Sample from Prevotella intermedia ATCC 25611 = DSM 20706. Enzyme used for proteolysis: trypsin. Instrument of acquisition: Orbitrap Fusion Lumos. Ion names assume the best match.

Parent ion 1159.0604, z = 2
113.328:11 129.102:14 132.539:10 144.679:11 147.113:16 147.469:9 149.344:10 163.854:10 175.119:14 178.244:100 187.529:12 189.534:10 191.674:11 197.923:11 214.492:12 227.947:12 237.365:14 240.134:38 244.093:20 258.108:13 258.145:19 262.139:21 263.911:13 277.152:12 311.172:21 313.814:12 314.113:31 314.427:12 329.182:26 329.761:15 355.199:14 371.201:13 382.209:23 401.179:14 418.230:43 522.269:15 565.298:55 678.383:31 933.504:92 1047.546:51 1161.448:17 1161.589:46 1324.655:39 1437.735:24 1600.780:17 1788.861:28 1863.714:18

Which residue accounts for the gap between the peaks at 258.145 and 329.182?
The gap amounts to 71.037; the matching residue is alanine (A) at residue mass 71.037.

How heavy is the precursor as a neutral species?
M = (m/z − 1.00728) × 2 = 2316.106 Da.

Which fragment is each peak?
{"933.50": "y9", "565.30": "y5", "1047.55": "y10", "1161.59": "y11", "418.23": "y4", "1324.66": "y12", "240.13": "b3-H2O", "678.38": "y6", "1788.86": "y16", "329.18": "b4", "1437.74": "y13", "382.21": "b5-H2O", "311.17": "b4-H2O", "262.14": "y2", "258.15": "b3", "147.11": "y1", "129.10": "y1-H2O", "258.11": "internal AEG", "277.15": "internal YL"}

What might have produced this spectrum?
ASVAAEGMYLYNNPSALFGVDK (prob. 99%)

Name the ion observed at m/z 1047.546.
m/z 1047.546 is assigned as y10, that is, the last 10 residues (NPSALFGVDK), charge 1+.